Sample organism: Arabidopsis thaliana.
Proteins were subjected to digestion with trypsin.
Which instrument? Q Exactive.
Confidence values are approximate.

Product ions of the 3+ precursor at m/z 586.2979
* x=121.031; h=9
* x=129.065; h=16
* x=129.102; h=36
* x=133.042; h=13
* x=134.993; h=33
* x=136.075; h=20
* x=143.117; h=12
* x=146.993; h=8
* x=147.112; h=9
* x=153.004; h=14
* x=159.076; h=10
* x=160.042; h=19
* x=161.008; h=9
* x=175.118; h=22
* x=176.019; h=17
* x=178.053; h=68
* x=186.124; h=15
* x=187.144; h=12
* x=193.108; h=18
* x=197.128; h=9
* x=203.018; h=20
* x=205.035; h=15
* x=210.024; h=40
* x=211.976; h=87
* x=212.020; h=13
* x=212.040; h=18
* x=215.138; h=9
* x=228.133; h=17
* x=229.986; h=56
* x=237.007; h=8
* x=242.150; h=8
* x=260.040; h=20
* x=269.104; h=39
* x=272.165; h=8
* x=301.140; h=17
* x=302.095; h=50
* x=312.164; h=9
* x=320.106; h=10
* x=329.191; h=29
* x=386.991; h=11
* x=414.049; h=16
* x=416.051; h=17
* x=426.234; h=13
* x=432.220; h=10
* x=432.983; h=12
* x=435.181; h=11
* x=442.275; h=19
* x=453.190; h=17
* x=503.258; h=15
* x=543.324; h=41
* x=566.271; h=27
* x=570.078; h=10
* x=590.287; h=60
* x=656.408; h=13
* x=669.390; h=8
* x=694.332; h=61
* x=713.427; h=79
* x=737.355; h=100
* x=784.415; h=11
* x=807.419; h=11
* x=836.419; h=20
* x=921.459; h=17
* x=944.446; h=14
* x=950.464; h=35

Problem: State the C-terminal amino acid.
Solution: R, that is, arginine.

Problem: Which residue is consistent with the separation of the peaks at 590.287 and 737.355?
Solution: The observed gap, 147.068, agrees with the residue mass of phenylalanine (F), 147.068.

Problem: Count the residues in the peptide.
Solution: 15 amino acid residues.

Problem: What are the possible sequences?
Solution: HMPSLQINVFSAQER
Estimated confidence: confident, 99%

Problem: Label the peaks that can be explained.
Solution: y1 (175.12), b2 (269.10), int(PSLQ) (426.23), y3 (432.22), b4-H2O (435.18), b4 (453.19), y4 (503.26), b5 (566.27), y5 (590.29), b6 (694.33), y6 (737.36), b7 (807.42), y7 (836.42), b8 (921.46), y8 (950.46)

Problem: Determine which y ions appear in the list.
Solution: y1, y3, y4, y5, y6, y7 and y8.

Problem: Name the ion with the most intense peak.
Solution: The peak at m/z 737.355 is assigned to y6, which represents the last 6 residues (FSAQER), charge 1+.